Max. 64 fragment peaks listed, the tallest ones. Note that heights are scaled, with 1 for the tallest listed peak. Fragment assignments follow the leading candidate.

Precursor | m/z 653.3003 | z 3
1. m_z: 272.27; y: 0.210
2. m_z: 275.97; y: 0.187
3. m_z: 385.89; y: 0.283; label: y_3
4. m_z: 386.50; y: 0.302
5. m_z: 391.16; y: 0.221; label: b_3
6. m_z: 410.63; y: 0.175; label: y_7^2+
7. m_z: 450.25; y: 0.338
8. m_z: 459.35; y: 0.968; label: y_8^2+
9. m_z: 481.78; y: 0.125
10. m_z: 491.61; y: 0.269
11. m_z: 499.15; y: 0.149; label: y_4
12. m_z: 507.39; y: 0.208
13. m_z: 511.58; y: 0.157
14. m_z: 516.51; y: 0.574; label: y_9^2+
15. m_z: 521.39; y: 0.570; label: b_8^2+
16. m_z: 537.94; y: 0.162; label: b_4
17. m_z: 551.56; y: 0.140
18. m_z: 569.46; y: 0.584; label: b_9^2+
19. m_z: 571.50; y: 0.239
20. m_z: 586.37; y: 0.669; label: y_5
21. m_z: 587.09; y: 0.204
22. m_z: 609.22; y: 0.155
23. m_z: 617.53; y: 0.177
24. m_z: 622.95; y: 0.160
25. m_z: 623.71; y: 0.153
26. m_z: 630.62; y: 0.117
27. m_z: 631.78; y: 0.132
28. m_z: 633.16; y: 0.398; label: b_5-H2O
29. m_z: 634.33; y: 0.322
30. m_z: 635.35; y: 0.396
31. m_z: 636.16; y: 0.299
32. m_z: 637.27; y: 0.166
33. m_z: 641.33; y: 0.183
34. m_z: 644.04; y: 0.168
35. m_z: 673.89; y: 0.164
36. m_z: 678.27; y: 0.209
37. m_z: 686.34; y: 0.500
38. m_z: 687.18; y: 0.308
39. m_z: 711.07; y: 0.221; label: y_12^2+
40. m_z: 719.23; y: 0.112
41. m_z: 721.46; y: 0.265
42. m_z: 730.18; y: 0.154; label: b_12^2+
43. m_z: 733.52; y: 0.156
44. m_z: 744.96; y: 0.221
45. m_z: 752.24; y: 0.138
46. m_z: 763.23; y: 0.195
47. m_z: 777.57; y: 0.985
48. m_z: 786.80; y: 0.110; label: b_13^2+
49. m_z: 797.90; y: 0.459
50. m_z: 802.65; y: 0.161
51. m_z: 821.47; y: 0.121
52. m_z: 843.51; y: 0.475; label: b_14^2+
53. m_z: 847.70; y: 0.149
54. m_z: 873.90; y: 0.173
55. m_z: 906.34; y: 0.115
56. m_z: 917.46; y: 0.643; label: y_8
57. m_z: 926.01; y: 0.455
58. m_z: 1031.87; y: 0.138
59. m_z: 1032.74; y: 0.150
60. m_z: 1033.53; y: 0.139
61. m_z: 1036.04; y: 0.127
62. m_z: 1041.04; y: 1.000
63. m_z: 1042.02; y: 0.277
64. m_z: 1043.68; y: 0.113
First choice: DM[Oxidation]QM[Oxidation]IFQDPYASLNPR
Confidence: confident
Lower-ranked matches: none in contention
Chemical formula: C84H128N22O28S2
Monoisotopic mass: 1956.8710 Da
Mass error: +4.1 ppm
Explained intensity: 35%
Cleavages seen: 9 of 15
Taxon: Trichococcus patagoniensis
Precursor neutral mass: 1956.879 Da

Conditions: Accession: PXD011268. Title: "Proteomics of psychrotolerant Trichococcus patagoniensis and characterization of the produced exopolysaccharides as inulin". Sample origin: Trichococcus patagoniensis. Conditions of this sample: strain: DSM 18806T; material: cells; treatment: growth at 30 °C; extract: French press lysate, in-gel tryptic digest; fraction: gel slice c. Digestion: trypsin. Acquired on LTQ Orbitrap with CID. Fragments were measured at unit resolution, so match them within 0.5 m/z.